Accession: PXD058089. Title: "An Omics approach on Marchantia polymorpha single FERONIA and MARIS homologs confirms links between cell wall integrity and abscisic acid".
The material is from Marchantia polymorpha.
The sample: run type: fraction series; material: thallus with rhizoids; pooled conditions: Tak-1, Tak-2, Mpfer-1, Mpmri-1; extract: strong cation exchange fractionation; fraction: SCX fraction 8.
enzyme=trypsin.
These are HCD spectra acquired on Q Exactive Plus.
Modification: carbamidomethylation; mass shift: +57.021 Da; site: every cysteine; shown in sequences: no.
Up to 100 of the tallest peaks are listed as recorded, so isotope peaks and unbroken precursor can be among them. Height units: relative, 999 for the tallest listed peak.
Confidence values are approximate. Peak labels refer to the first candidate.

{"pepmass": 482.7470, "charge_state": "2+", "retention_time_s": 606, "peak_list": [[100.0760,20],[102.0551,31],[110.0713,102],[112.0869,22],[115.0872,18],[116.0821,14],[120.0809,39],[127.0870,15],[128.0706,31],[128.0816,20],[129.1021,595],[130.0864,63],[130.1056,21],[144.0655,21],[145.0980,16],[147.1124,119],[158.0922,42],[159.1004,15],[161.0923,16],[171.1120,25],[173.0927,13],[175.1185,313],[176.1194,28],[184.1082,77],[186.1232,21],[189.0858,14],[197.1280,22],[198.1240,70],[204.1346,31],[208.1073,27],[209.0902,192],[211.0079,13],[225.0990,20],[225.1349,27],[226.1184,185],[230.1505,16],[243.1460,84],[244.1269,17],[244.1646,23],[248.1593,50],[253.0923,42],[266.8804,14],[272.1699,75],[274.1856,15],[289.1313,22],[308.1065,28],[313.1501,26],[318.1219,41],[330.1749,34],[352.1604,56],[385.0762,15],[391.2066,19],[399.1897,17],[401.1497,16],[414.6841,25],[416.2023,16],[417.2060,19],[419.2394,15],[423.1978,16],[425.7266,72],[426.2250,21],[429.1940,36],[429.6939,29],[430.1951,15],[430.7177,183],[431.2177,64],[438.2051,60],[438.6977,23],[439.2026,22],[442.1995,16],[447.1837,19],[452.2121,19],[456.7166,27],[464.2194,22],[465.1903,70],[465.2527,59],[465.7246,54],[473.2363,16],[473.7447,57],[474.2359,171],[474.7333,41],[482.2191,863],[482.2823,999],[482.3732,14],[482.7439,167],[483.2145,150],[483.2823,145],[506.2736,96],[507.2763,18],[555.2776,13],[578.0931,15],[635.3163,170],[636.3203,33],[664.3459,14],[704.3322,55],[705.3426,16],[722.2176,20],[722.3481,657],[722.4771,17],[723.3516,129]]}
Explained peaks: y(6) (722.35), y(1) (175.12), b(2)-17 (226.12), p-17(2+) (474.24), y(5) (635.32), p(2+) (482.74), y(6)+i (723.35), y(4) (506.27), b(2) (243.15), y(7)(2+) (425.73), p-18(2+) (473.74), y(6)-18 (704.33), y(1)-17 (158.09), p-17(2+)+i (474.73), b(3) (330.17), y(5)+i (636.32), imm(E) (102.06), b(2)-18 (225.13), b(3)-17 (313.15), imm(R-17) (112.09), y(2)-17 (289.13), y(7)(2+)+i (426.23), y(7)-17(2+) (417.21), y(4)+i (507.28), b(4)-17 (442.20), y(3) (419.24)
Sequences that fit: {"NKSESIMR": 0.99}
Modified residues: none; Molecular formula: C38H69N13O14S; Theoretical neutral mass: 963.4808 Da; Mass error: -1.4 ppm; Explained intensity: 33%; Bonds covered: 6 of 7; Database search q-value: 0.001; Residues whose order the peaks leave open: I6-M7